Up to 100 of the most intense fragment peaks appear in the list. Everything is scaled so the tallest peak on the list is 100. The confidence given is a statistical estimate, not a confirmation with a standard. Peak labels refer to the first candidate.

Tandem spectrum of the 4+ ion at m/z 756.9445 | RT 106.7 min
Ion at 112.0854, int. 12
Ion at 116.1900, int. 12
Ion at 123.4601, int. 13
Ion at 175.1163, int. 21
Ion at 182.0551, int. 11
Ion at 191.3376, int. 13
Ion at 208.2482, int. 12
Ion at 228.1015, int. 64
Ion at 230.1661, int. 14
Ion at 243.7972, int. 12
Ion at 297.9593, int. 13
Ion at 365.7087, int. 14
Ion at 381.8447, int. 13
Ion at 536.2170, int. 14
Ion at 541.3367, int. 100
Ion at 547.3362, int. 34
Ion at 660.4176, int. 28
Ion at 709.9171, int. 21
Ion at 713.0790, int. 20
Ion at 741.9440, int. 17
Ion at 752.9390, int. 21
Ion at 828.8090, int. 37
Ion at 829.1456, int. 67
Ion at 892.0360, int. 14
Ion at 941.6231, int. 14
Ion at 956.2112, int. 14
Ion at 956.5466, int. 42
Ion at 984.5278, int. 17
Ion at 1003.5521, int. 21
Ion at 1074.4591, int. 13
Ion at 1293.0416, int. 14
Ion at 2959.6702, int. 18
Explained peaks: 112.0854 imm R-NH3, 175.1163 y1, 230.1661 tag ion, 541.3367 y5, 547.3362 b3, 660.4176 b4, 713.0790 y17^3+, 828.8090 b18^3+, 829.1456 b18^3+ M+1, 892.0360 b12-NH3^2+, 984.5278 y9, 1003.5521 b7
Possible peptides:
- [+229.1629]-GLFIIDDK[+229.1629]GILRQITINDLPVGR - highly likely
Chemical formula: C132[13C]8H236N34[15N]2O37
Bond coverage: 7 of 22
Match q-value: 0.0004
Protein: Peroxiredoxin-1 (Prdx1, P35700)
Residues: 129-151

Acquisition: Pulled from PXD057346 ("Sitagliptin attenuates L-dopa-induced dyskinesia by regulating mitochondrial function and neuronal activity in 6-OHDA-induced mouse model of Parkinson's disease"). Source species: Mus musculus. The sample: run type: fraction series; material: striatum; mixed conditions: vehicle + L-dopa and sitagliptin + L-dopa; fraction: fraction 05. Protease for the digest: trypsin. The measurements used Orbitrap Exploris 240 as the mass spectrometer and HCD for fragmentation.